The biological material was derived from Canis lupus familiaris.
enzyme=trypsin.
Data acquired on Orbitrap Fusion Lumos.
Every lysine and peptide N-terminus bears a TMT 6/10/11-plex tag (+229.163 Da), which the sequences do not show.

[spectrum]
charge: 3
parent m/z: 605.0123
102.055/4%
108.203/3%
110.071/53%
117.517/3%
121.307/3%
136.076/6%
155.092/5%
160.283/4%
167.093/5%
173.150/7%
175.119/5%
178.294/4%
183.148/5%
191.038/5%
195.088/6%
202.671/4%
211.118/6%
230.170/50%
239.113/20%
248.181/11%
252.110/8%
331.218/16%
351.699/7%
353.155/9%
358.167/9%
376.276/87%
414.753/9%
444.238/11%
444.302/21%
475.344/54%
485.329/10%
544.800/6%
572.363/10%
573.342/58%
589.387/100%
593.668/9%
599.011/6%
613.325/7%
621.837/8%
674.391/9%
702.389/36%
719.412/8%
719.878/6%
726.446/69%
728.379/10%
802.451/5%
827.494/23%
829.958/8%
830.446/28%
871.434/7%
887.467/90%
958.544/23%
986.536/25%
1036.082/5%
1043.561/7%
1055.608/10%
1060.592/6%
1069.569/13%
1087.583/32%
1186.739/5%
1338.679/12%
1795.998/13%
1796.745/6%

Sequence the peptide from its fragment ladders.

The precursor sits at m/z 605.0123 with charge 3+, so the neutral mass is 1812.015 Da.

Reading from the C-terminal end, the y series starts at water plus a proton (19.018):
y1 376.276: +357.258 = K(+229.16)
y2 475.344: +99.068 = V
y3 589.387: +114.043 = N
y4 726.446: +137.059 = H
y5 827.494: +101.048 = T
The gap from the last y ion to the whole peptide (MH+) is 985.53, which corresponds to residues not identified by this step

b-ion ladder, read starting at the N-terminus, from a single proton (1.007):
b1 331.218: +330.211 = T with the terminal +229.16
b2 444.302: +113.084 = L/I
b3 573.342: +129.040 = E
b4 702.389: +129.047 = E
b5 830.446: +128.057 = Q
b6 887.467: +57.021 = G
b7 986.536: +99.069 = V
b8 1087.583: +101.047 = T
b10 1338.679: +251.096 = a mass that would fit H + N
Last b ion to MH+ minus water: 456.33 = a mass that would fit K(+229.16) + V

The peptide that matches is TLEEQGVTHNVK, with a calculated mass of 1812.015 Da. The steps do not tell L from I, so the letters chosen there are not shown by the ladders.

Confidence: 0.99
Fragment assignments: 102.055 -> imm. E, 110.071 -> imm. H, 211.118 -> int(TH-28), 230.170 -> whole tag, 239.113 -> int(TH), 252.110 -> int(HN), 331.218 -> b(1), 353.155 -> int(THN), 376.276 -> y(1), 444.302 -> b(2), 475.344 -> y(2), 572.363 -> y(3)-17, 573.342 -> b(3), 589.387 -> y(3), 599.011 -> prec-18(3+), 674.391 -> a(4), 702.389 -> b(4), 726.446 -> y(4), 802.451 -> a(5), 827.494 -> y(5), 830.446 -> b(5), 887.467 -> b(6), 958.544 -> a(7), 986.536 -> b(7), 1069.569 -> b(8)-18, 1087.583 -> b(8), 1338.679 -> b(10)